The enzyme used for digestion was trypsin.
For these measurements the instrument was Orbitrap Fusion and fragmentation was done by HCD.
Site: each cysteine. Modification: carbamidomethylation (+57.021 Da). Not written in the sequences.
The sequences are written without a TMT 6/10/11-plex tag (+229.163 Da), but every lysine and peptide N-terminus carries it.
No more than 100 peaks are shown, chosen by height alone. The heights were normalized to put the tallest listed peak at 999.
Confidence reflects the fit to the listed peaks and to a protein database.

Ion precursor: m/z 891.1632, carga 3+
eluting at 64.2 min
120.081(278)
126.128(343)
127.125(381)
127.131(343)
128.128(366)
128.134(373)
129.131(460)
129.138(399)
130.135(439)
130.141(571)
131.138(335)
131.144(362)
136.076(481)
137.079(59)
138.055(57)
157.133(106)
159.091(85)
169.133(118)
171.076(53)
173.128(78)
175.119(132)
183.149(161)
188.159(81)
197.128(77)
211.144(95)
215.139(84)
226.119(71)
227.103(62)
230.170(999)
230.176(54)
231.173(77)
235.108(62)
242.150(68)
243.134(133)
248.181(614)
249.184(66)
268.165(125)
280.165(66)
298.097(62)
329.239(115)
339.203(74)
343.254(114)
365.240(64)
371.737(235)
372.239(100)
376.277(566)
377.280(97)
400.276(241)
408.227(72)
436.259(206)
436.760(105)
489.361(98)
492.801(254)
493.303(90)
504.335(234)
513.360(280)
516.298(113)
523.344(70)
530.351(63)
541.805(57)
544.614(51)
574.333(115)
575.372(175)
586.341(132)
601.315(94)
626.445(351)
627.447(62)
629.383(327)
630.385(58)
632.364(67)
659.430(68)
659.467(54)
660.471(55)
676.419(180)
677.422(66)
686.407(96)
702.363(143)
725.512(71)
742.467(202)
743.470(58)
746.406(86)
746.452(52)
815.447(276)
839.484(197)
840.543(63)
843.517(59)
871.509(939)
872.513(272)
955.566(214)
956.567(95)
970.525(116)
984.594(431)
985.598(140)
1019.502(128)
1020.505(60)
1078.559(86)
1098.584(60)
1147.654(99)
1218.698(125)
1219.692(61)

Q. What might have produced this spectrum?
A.
  GTQLLEIYALEIQMYTAQK	0.99

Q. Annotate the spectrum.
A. 126.13 [tag reporter], 127.13 [tag reporter], 127.13 [tag reporter], 128.13 [tag reporter], 128.13 [tag reporter], 129.13 [tag reporter], 129.14 [tag reporter], 130.14 [tag reporter], 130.14 [tag reporter], 131.14 [tag reporter], 131.14 [tag reporter], 136.08 [Imm-Y], 137.08 [Imm-Y M+1], 230.17 [cleaved tag], 231.17 [cleaved tag M+1], 376.28 [y1], 377.28 [y1 M+1], 504.34 [y2], 516.30 [b3], 575.37 [y3], 629.38 [b4], 630.39 [b4 M+1], 676.42 [y4], 677.42 [y4 M+1], 742.47 [b5], 743.47 [b5 M+1], 839.48 [y5], 843.52 [a6], 871.51 [b6], 872.51 [b6 M+1], 970.53 [y6], 984.59 [b7], 985.60 [b7 M+1], 1098.58 [y7], 1147.65 [b8], 1218.70 [b9], 1219.69 [b9 M+1]

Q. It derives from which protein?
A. COP9 signalosome complex subunit 2 (Cops2, P61203), residues 191 to 209.

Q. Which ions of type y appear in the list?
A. y1, y2, y3, y4, y5, y6 and y7.

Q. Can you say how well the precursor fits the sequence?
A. theoretical_mz=891.1642; error=-1.1 ppm.

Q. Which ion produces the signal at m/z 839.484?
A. It is y5 at m/z 839.484: the last 5 residues (YTAQK), charge 1+.